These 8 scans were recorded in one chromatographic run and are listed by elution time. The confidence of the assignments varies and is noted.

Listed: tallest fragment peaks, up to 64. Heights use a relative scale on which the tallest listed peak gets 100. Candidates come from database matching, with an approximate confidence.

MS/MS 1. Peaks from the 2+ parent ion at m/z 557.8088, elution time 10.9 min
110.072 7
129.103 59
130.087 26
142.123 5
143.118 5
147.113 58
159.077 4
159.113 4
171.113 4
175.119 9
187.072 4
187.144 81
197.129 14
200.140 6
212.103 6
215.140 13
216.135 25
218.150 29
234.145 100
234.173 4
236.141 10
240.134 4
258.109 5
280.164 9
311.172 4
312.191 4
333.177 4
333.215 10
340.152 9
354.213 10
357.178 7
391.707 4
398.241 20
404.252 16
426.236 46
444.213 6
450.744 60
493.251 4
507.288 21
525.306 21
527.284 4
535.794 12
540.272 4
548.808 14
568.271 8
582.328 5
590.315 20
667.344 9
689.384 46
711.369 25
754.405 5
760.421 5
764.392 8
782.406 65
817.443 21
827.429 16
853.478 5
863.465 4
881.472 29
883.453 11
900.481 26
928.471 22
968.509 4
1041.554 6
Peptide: QPLSTPSVASK
Confidence in the match: moderate
Competing matches: QPLSTPSAVSK - very low
The peaks leave doubt about the order of one residue pair.
Ion assignments, taking the likeliest candidate:
147.113  y1 +K
234.145  y2 +S
404.252  y4 +VA
689.384  y7 +TPS
426.236  b4
527.284  b5 +T
711.369  b7 +PS
881.472  b9 +VA
968.509  b10 +S
129.103  y1-H2O
130.087  y1-NH3
216.135  y2-H2O
863.465  b9-H2O
398.241  a4
853.478  a9
548.808  precursor-H2O(2+)

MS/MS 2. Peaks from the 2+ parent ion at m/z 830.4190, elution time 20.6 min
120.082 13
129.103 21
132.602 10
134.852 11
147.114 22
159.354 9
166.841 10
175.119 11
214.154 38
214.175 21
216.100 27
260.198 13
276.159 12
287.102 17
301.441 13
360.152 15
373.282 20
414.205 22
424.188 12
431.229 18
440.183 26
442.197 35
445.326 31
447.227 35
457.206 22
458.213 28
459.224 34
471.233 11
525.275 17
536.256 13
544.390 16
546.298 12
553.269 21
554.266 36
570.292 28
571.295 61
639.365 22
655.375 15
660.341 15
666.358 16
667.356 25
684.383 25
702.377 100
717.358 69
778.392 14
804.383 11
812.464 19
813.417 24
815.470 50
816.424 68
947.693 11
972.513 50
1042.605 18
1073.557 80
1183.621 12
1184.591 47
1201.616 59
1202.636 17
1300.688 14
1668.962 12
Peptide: GSTNVQTGVVGNVGNEK
Confidence in the match: very high
Ion assignments:
147.114  y1 +K
276.159  y2 +E
447.227  y4 +GN
546.298  y5 +V
660.341  y6 +N
717.358  y7 +G
816.424  y8 +V
972.513  y10 +GV
1073.557  y11 +T
1201.616  y12 +Q
1300.688  y13 +V
360.152  b4
459.224  b5 +V
129.103  y1-H2O
1183.621  y12-H2O
1184.591  y12-NH3
442.197  b5-NH3
431.229  a5

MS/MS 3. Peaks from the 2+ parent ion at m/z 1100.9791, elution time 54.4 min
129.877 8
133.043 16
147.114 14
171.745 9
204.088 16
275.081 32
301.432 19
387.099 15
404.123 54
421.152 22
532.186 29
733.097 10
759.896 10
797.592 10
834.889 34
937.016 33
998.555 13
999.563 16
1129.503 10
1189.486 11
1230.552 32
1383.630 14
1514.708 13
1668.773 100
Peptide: C(cam)NEQPGGGAVTC(cam)TC(cam)LDGYIK isolated at M+1
Confidence in the match: high
Ion assignments:
147.114  y1 +K
1129.503  y9
1230.552  y10 +T
1514.708  y14
1668.773  y16 +PG
834.889  y16(2+)
275.081  b2 +C(cam)N
404.123  b3 +E
532.186  b4 +Q
1383.630  y12-NH3
387.099  b3-NH3
133.043  a1

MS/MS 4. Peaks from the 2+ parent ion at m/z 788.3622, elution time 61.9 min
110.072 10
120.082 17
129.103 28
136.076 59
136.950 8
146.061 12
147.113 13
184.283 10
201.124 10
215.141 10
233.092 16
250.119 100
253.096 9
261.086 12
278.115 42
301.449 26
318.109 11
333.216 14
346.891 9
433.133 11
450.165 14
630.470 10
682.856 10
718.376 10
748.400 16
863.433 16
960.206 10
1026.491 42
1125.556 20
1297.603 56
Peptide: NYGDVYDQWTSVK isolated at M+1
Confidence in the match: very high
Ion assignments:
147.113  y1 +K
333.216  y3 +SV
748.400  y6 +QWT
863.433  y7 +D
1026.491  y8 +Y
1125.556  y9 +V
1297.603  y11 +GD
278.115  b2 +NY
450.165  b4 +GD
129.103  y1-H2O
261.086  b2-NH3
318.109  b3-NH3
433.133  b4-NH3
250.119  a2
136.076  immonium Y

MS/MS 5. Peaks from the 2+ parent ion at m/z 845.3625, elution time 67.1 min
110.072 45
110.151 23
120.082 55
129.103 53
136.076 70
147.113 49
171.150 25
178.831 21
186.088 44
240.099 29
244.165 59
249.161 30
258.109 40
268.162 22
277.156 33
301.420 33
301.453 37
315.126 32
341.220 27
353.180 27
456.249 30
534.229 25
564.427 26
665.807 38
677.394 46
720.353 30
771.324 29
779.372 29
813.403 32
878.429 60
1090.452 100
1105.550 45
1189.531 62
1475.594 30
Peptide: GQEWVGFDNMESYK
Confidence in the match: high
Ion assignments:
147.113  y1 +K
771.324  y6
1090.452  y9 +GFD
1189.531  y10 +V
186.088  b2 +GQ
315.126  b3 +E
129.103  y1-H2O
120.082  immonium F
136.076  immonium Y

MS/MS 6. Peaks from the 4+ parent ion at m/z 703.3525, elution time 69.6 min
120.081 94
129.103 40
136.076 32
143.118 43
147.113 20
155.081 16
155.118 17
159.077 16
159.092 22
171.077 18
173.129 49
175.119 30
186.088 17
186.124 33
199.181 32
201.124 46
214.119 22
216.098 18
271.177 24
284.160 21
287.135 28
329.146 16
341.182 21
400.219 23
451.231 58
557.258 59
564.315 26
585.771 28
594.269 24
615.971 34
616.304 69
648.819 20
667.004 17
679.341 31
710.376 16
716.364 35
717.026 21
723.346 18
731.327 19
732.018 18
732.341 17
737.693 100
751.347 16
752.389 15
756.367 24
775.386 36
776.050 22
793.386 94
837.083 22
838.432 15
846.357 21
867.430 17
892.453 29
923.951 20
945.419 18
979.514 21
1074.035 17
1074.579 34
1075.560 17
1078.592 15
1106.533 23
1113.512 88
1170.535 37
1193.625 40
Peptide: not identified

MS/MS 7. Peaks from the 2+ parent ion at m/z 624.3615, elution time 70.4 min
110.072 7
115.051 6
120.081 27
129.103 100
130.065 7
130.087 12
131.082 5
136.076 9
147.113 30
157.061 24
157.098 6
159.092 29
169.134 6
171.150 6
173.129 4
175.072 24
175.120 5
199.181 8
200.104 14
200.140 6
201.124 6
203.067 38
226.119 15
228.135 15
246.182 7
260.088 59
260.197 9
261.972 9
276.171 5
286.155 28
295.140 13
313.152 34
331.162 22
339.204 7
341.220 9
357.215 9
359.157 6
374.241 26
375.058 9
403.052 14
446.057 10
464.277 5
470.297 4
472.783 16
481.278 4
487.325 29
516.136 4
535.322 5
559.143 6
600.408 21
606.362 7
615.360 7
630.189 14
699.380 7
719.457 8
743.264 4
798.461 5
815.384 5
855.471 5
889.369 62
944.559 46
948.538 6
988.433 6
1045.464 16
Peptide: (fo)-FKPQLAAAFVK
Confidence in the match: high
Ion assignments:
147.113  y1 +K
246.182  y2 +V
535.322  y5 +AAF
606.362  y6 +A
944.559  y9 +PQL
472.783  y9(2+)
855.471  b8
129.103  y1-H2O
130.087  y1-NH3
286.155  b2-H2O
276.171  a2
615.360  precursor-H2O(2+)
339.204  int. PQL
481.278  int. PQLAA
120.081  immonium F

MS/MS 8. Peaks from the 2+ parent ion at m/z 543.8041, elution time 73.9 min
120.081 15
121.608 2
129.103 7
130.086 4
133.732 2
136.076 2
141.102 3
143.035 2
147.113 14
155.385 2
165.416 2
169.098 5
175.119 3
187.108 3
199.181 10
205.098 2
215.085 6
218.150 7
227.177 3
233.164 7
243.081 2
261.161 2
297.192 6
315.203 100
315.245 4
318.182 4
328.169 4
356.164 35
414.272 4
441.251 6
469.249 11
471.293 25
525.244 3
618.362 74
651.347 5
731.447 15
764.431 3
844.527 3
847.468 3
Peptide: C(pyrocam)VLIFGVPAK
Confidence in the match: moderate
Ion assignments:
147.113  y1 +K
218.150  y2 +A
315.203  y3 +P
414.272  y4 +V
471.293  y5 +G
618.362  y6 +F
731.447  y7 +I
844.527  y8 +L
243.081  b2 +C(pyrocam)V
356.164  b3 +L
469.249  b4 +I
129.103  y1-H2O
130.086  y1-NH3
297.192  y3-H2O
215.085  a2
328.169  a3
441.251  a4
141.102  int. PA-CO
169.098  int. PA
199.181  int. LI-CO
205.098  int. FG
227.177  int. LI
233.164  int. IF-CO
261.161  int. IF
318.182  int. IFG
120.081  immonium F

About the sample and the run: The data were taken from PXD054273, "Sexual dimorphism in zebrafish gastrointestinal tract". Species sampled: Danio rerio. Proteolysis: trypsin. MS/MS on Q Exactive HF, fragmentation by HCD.